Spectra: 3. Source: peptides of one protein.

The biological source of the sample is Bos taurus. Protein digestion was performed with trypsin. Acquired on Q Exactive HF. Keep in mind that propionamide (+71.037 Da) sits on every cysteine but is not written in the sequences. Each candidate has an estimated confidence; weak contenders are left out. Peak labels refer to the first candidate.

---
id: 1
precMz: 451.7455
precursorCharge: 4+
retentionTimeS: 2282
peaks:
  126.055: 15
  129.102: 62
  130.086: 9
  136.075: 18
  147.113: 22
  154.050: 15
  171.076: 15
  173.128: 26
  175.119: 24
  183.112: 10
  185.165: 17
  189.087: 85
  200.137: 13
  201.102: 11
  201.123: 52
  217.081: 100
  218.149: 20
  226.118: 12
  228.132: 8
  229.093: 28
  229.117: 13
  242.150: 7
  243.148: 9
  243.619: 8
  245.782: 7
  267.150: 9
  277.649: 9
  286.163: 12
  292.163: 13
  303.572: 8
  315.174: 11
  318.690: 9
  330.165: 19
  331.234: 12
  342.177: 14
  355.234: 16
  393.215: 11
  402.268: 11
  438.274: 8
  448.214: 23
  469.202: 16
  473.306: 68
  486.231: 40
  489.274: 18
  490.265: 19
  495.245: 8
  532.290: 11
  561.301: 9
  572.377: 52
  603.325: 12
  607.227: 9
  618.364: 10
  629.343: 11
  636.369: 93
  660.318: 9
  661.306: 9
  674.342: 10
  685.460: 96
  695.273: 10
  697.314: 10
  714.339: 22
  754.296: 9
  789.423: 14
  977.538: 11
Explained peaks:
147.113	y1 +K
438.274	y3 +YK
636.369	y5 +PT
318.690	y5 2+
977.538	y8 +NNI
489.274	y8 2+
603.325	y10 2+ +DI
243.148	b2 +NK
486.231	b4 +QD
243.619	b4 2+
714.339	b6 +LD
129.102	y1-H2O
130.086	y1-NH3
618.364	y5-H2O
226.118	b2-NH3
469.202	b4-NH3
697.314	b6-NH3
342.177	int(INN)
393.215	int(TYK)
490.265	int(PTYK)
136.075	immonium Y
Ranked matches:
* NKQDLDINNIPTYKK (0.99)

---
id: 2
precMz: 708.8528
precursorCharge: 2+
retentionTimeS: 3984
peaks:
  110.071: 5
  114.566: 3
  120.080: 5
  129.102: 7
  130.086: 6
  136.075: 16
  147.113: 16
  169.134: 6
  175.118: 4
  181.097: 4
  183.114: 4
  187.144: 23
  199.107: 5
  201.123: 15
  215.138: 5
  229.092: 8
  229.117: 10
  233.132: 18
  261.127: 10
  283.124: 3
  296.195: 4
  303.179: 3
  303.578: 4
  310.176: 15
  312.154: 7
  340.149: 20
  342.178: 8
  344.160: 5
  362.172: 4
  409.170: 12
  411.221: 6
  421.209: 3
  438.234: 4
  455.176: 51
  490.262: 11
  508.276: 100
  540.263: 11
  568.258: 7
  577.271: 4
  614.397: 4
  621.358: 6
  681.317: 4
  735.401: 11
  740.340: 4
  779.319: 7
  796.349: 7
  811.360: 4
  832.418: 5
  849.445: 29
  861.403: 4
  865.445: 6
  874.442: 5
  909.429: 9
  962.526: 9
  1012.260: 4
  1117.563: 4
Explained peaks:
147.113	y1 +K
310.176	y2 +Y
411.221	y3 +T
508.276	y4 +P
621.358	y5 +I
735.401	y6 +N
849.445	y7 +N
962.526	y8 +I
340.149	b3 +(pyro)-QDL
455.176	b4 +D
568.258	b5 +I
796.349	b7 +NN
909.429	b8 +I
129.102	y1-H2O
130.086	y1-NH3
490.262	y4-H2O
832.418	y7-NH3
779.319	b7-NH3
312.154	a3
540.263	a5
181.097	int(PT-H2O)
199.107	int(PT)
201.123	int(DL-CO)
229.092	int(NN)
229.117	int(DL)
342.178	int(INN)
344.160	int(PTY-H2O)
362.172	int(PTY)
136.075	immonium Y
Ranked matches:
* (pyro)-QDLDINNIPTYK (0.99)

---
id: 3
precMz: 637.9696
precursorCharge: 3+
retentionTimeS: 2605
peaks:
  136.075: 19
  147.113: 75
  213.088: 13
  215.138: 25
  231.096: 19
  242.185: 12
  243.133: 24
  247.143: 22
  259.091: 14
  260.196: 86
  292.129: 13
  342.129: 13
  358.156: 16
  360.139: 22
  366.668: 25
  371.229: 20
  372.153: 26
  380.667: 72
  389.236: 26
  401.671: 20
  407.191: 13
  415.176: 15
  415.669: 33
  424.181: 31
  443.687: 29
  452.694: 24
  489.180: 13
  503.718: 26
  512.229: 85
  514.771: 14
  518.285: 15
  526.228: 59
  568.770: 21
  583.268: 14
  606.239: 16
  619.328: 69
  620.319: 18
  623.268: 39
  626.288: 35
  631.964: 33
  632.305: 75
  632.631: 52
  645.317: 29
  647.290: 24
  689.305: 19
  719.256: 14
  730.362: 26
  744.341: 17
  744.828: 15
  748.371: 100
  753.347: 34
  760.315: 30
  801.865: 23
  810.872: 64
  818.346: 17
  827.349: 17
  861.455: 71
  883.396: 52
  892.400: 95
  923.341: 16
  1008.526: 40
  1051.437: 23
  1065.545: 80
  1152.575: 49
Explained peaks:
147.113	y1 +K
260.196	y2 +L
389.236	y3 +E
518.285	y4 +E
619.328	y5 +T
748.371	y6 +E
861.455	y7 +I
1008.526	y8 +F
1065.545	y9 +G
1152.575	y10 +S
645.317	y11 2+ +H
810.872	y14 2+ +DTD
892.400	y15 2+ +Y
407.191	b3 +KYD
623.268	b5 +TD
760.315	b6 +H
380.667	b6 2+
424.181	b7 2+ +S
452.694	b8 2+ +G
1051.437	b9 +F
526.228	b9 2+
647.290	b11 2+ +IE
883.396	b15 2+
242.185	y2-H2O
371.229	y3-H2O
730.362	y6-H2O
801.865	y14-H2O 2+
606.239	b5-NH3
372.153	b6-NH3 2+
415.176	b7-H2O 2+
415.669	b7-NH3 2+
443.687	b8-H2O 2+
689.305	b12-NH3 2+
818.346	b14-NH3 2+
631.964	parent-H2O 3+
213.088	int(ET-H2O)
215.138	int(IE-CO)
231.096	int(ET)
243.133	int(IE)
259.091	int(EE)
292.129	int(SGF)
342.129	int(ETE-H2O)
360.139	int(ETE)
489.180	int(ETEE)
136.075	immonium Y
Ranked matches:
* KYDTDHSGFIETEELK (0.99)

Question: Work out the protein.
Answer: Calbindin (CALB1, P04467).

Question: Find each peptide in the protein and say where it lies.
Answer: KYDTDHSGFIETEELK (109-124), NKQDLDINNIPTYKK (222-236), QDLDINNIPTYK (224-235).

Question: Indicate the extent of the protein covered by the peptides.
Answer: Of 261 residues, they cover 31 (12%).